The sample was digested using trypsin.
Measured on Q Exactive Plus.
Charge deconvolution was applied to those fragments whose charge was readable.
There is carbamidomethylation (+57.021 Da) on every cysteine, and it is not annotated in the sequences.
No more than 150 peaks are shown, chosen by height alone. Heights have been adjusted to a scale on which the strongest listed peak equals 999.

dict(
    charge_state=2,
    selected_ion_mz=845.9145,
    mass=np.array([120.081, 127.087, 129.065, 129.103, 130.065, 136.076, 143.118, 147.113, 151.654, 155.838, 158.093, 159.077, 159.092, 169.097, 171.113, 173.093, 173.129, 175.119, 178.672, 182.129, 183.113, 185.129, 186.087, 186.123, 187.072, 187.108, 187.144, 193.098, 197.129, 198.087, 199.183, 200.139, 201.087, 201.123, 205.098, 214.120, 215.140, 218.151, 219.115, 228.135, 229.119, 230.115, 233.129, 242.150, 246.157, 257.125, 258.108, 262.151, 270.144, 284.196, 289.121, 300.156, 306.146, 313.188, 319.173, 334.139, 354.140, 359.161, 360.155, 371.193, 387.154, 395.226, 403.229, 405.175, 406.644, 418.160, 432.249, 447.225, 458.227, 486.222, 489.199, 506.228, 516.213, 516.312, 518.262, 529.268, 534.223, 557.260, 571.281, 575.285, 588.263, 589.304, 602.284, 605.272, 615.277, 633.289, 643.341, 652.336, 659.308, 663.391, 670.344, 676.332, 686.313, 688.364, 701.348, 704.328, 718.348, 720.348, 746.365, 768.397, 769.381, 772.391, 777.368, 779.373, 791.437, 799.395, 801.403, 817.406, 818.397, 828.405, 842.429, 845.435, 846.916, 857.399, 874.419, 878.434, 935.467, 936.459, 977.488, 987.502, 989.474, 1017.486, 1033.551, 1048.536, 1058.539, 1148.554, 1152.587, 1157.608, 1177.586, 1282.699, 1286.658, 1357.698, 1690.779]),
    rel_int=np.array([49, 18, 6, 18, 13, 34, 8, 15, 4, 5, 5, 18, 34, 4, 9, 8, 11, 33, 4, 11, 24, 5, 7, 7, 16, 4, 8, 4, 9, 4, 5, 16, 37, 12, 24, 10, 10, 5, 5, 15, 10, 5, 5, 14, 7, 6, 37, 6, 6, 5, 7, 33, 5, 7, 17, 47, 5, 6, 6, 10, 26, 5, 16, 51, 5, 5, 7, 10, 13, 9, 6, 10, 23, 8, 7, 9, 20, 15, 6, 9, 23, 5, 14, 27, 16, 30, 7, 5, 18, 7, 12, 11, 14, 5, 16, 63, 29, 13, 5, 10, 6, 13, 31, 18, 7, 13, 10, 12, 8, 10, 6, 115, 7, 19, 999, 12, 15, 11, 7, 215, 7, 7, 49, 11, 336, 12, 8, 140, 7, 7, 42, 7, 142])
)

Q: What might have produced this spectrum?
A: {"FGEAEVALPGGCAIGSR": "99%"}

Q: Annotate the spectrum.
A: 175.12 y1, 262.15 y2, 319.17 y3, 432.25 y4, 720.35 y7, 777.37 y8, 874.42 y9, 987.50 y10, 1058.54 y11, 1157.61 y12, 1286.66 y13, 1357.70 y14, 772.39 y16++, 205.10 b2, 334.14 b3, 405.18 b4, 534.22 b5, 633.29 b6, 704.33 b7, 817.41 b8, 158.09 y1-NH3, 857.40 y9-NH3, 670.34 y14-H2O++, 516.21 b5-H2O, 615.28 b6-H2O, 686.31 b7-H2O, 799.40 b8-H2O, 306.15 a3, 506.23 a5, 676.33 a7, 143.12 int. VA-CO, 159.08 int. GE-CO, 171.11 int. VA, 173.09 int. EA-CO, 185.13 int. AL, 187.07 int. GE, 201.09 int. EA, 201.12 int. EV-CO, 229.12 int. EV, 242.15 int. AIG, 258.11 int. GEA, 284.20 int. VAL, 300.16 int. AEV, 371.19 int. AEVA, 387.15 int. GEAE, 120.08 Imm-F